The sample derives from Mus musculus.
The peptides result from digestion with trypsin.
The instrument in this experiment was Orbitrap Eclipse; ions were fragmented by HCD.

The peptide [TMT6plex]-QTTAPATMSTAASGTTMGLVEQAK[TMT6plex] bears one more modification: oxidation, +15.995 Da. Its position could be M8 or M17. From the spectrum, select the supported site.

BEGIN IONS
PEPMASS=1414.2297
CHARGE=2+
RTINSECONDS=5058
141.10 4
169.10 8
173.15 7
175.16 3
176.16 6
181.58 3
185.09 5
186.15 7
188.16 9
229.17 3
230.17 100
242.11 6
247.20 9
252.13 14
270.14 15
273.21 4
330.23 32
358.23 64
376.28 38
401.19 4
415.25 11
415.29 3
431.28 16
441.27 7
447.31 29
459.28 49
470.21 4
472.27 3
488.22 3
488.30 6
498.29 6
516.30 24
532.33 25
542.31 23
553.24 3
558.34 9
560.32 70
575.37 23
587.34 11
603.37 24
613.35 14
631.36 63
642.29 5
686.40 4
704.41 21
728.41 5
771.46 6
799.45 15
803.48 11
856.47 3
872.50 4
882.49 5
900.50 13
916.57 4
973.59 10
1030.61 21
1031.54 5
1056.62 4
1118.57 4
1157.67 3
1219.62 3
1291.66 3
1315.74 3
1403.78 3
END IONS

The signal assigned to b8+ at 1031.54, b9+ at 1118.57 and b10+ at 1219.62 is compatible with M17 and not with M8. M17 bears the modification, and the peptide is [TMT6plex]-QTTAPATMSTAASGTTM[Oxidation]GLVEQAK[TMT6plex].

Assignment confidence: 0.99
What each peak is: {"141.10": "int. AP-CO", "169.10": "int. AP", "230.17": "intact tag", "252.13": "int. TAP-H2O", "270.14": "int. TAP", "330.23": "a1+", "358.23": "b1+", "376.28": "y1+", "401.19": "int. PATM", "431.28": "a2+", "441.27": "b2-H2O+", "447.31": "y2+", "459.28": "b2+", "488.22": "int. PATMS", "532.33": "a3+", "542.31": "b3-H2O+", "558.34": "y3-NH3+", "560.32": "b3+", "575.37": "y3+", "603.37": "a4+", "613.35": "b4-H2O+", "631.36": "b4+", "686.40": "y4-H2O+", "704.41": "y4+", "728.41": "b5+", "771.46": "a6+", "799.45": "b6+", "803.48": "y5+", "872.50": "a7+", "882.49": "b7-H2O+", "900.50": "b7+", "916.57": "y6+", "973.59": "y7+", "1031.54": "b8+", "1056.62": "y8-CH4SO+", "1118.57": "b9+", "1157.67": "y9-CH4SO+", "1219.62": "b10+", "1315.74": "y11-CH4SO+"}